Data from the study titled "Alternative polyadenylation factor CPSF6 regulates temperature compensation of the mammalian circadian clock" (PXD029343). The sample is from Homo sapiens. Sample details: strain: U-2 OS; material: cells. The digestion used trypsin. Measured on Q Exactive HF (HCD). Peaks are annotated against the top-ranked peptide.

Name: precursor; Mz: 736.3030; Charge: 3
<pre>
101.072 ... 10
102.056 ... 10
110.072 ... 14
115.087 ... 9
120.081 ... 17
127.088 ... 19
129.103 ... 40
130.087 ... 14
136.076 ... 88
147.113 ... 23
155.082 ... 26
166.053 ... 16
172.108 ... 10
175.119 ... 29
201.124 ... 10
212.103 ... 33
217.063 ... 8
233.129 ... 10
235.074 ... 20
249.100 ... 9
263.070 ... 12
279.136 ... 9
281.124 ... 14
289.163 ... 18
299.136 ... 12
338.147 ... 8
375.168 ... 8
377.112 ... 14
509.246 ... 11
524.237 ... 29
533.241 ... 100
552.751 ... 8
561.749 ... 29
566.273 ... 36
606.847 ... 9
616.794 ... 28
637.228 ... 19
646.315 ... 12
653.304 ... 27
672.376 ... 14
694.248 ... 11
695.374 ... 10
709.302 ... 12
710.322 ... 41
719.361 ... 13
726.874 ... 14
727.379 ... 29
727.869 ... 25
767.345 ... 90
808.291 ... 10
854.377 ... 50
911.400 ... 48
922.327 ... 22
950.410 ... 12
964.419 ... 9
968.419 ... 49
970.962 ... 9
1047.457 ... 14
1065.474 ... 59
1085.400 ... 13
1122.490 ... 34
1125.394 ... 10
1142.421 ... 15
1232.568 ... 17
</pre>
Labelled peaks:
* 175.119 = y1
* 289.163 = y3
* 509.246 = y5
* 566.273 = y6
* 653.304 = y7
* 710.322 = y8
* 767.345 = y9
* 854.377 = y10
* 911.400 = y11
* 968.419 = y12
* 1065.474 = y13
* 533.241 = y13^2+
* 1122.490 = y14
* 561.749 = y14^2+
* 263.070 = b2
* 377.112 = b4
* 637.228 = b6
* 694.248 = b7
* 808.291 = b9
* 922.327 = b10
* 1085.400 = b11
* 1142.421 = b12
* 375.168 = y9-H2O^2+
* 950.410 = y12-H2O
* 1047.457 = y13-H2O
* 524.237 = y13-H2O^2+
* 552.751 = y14-H2O^2+
* 1125.394 = b12-NH3
* 235.074 = a2
* 127.088 = internal GP-CO
* 155.082 = internal GP
* 212.103 = internal GGP
* 299.136 = internal PGGS
* 136.076 = imm(Y)
First choice: N[Deamidated]M[Oxidation]GGPYGGGNYGPGGSGGSGGYGGR - confident, 99%
Mods: deamidation on N1 and oxidation on M2
Mass error: +4.6 ppm
Share of listed intensity explained: 70%
Cleavages seen: 18 of 24
Taxon: Homo sapiens
Measured neutral mass: 2205.887 Da